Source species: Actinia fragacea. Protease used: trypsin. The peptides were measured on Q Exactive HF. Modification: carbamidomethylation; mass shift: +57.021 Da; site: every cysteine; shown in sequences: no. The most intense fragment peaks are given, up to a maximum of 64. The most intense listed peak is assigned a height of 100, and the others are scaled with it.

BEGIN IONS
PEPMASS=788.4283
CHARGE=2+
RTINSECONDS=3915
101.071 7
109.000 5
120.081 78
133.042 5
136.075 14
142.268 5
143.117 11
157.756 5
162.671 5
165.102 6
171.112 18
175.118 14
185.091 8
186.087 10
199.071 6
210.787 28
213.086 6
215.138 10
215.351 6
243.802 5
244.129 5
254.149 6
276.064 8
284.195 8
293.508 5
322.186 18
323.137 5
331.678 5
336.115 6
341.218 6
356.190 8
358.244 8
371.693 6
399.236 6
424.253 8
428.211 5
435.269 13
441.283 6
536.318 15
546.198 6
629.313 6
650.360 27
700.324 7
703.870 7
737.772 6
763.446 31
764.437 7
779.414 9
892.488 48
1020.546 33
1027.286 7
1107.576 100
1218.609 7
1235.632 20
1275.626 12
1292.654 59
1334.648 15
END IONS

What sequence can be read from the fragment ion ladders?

A neutral mass of 1574.842 Da follows from the precursor at m/z 788.4283 with charge 2+.

y-ion ladder, read starting at the C-terminus, from H2O plus a proton (19.018):
y1 175.118: +156.100 = R
y2 322.186: +147.068 = F
y3 435.269: +113.083 = L/I
y4 536.318: +101.049 = T
y5 650.360: +114.042 = N
y6 763.446: +113.086 = L/I
y7 892.488: +129.042 = E
y8 1020.546: +128.058 = Q
y9 1107.576: +87.030 = S
y10 1235.632: +128.056 = Q
y11 1292.654: +57.022 = G
Interval from the last y ion to the full peptide (MH+): 283.20 = a gap, left open

b ladder, read from the N-terminal end, beginning with a proton (1.007):
b2 171.112: +170.105 = a gap that could be A + V, or G + L/I
b3 284.195: +113.083 = L/I
b4 341.218: +57.023 = G

What the steps support is [170.105 Da]LGQSQELNTLFR; they leave the rest open. Leu and Ile weigh the same, so both are written L.

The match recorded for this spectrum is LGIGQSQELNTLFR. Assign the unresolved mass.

Gap 170.105 -> LG (170.106)
The whole peptide comes to 1574.842 Da, against 1574.842 measured.

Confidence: very high, 99%
Peak identities:
imm(Q)	101.07
imm(F)	120.08
a2	143.12
b2	171.11
y1	175.12
internal-GQ	186.09
internal-TL	215.14
b3	284.20
y2	322.19
b4	341.22
internal-GIGQ	356.19
y3	435.27
y4	536.32
y5	650.36
y6	763.45
p-H2O 2+	779.41
y7	892.49
y8	1020.55
y9	1107.58
y10-NH3	1218.61
y10	1235.63
y11-NH3	1275.63
y11	1292.65